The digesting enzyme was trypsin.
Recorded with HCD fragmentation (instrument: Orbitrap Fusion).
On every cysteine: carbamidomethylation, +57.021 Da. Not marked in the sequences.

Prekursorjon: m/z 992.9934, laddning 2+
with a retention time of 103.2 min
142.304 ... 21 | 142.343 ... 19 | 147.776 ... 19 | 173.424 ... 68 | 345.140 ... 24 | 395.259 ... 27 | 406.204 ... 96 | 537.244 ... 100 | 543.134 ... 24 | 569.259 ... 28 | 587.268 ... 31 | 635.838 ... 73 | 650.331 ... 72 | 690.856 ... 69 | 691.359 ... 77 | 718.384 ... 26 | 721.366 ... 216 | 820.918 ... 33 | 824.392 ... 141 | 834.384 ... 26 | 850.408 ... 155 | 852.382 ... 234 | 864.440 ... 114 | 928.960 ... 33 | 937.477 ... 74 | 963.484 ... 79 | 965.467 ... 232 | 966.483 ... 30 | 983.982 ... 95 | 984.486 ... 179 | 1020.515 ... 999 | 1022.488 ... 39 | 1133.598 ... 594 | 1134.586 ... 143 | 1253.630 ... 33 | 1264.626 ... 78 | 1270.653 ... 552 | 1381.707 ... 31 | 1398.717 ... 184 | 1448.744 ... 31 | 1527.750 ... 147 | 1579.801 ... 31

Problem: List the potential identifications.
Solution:
#1 GAESLEQHLGLEALMSSGR, near certain, 99%

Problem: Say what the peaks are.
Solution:
- 406.204: y4
- 537.244: y5
- 650.331: y6
- 721.366: y7
- 850.408: y8
- 963.484: y9
- 1020.515: y10
- 1133.598: y11
- 1270.653: y12
- 635.838: y12²⁺
- 1398.717: y13
- 1527.750: y14
- 820.918: y15²⁺
- 864.440: y16²⁺
- 928.960: y17²⁺
- 345.140: b4
- 587.268: b6
- 852.382: b8
- 965.467: b9
- 1022.488: b10
- 1264.626: b12
- 1448.744: b14
- 1253.630: y12-NH3
- 690.856: y13-H2O²⁺
- 569.259: b6-H2O
- 824.392: a8
- 937.477: a9
- 983.982: precursor-H2O²⁺
- 984.486: precursor-NH3²⁺
- 691.359: y13-H2O²⁺ M+1

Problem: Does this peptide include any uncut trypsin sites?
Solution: Count: 0.

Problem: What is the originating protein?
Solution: Sestrin-2 (SESN2, P58004), residues 57 to 75.

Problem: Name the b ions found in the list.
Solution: b4, b6, b8, b9, b10, b12 and b14.

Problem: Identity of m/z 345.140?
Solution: The signal at m/z 345.140 is annotated b4: the first 4 residues (GAES), charge 1+.